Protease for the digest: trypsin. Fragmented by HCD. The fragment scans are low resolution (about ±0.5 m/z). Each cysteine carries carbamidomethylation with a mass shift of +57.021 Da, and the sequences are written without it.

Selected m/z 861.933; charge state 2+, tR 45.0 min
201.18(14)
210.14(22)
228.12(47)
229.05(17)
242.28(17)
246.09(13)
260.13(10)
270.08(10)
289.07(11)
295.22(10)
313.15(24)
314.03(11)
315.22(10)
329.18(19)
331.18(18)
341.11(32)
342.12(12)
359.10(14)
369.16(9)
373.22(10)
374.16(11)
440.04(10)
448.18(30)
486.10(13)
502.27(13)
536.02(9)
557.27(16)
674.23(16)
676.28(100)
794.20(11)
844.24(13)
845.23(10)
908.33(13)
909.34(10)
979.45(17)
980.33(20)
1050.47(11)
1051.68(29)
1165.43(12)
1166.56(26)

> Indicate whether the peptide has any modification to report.
None.

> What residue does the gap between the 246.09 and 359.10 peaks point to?
Delta = 113.01; match: leucine or isoleucine (L/I) (residue mass 113.08).

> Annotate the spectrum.
228.12 = b3-H2O, 246.09 = b3, 260.13 = y2, 331.18 = a4, 341.11 = b4-H2O, 359.10 = b4, 373.22 = y3, 502.27 = y4, 908.33 = y7, 979.45 = y8, 1050.47 = y9, 1165.43 = y10

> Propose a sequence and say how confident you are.
ASSIQADAANYEELLK
Probability correct: 0.99

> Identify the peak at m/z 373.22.
m/z: 373.22 | Ion: y3 | Description: the last 3 residues (LLK), charge 1+